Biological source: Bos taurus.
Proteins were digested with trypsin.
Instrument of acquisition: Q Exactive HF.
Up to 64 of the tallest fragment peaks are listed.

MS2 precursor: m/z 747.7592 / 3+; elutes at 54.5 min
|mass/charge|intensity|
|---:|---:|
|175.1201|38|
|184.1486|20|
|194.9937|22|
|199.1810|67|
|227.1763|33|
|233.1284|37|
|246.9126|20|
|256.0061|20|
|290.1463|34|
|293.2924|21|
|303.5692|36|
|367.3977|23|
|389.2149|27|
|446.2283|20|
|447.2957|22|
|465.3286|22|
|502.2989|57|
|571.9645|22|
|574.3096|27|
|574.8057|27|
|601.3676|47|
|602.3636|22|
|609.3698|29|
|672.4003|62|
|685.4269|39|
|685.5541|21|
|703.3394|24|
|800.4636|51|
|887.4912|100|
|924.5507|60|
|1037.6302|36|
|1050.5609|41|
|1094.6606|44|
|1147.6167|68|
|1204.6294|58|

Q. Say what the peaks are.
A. 175.12 = y1, 199.18 = a2, 227.18 = b2, 290.15 = y2, 389.21 = y3, 502.30 = y4, 574.31 = y10^2, 574.81 = y10^2 M+1, 601.37 = y5, 672.40 = y6, 685.43 = b7, 800.46 = y7, 887.49 = y8, 924.55 = b10, 1037.63 = b11, 1050.56 = y9, 1094.66 = b12, 1147.62 = y10, 1204.63 = y11

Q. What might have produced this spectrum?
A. IISTAKAPAAIGPYSQAVLVDR
Match confidence: confident

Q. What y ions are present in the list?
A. y1, y2, y3, y4, y5, y6, y7, y8, y9, y10 and y11.

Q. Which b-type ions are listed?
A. b2, b7, b10, b11 and b12.

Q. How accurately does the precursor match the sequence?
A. Against the calculated m/z of 747.7582, the error is +1.3 ppm.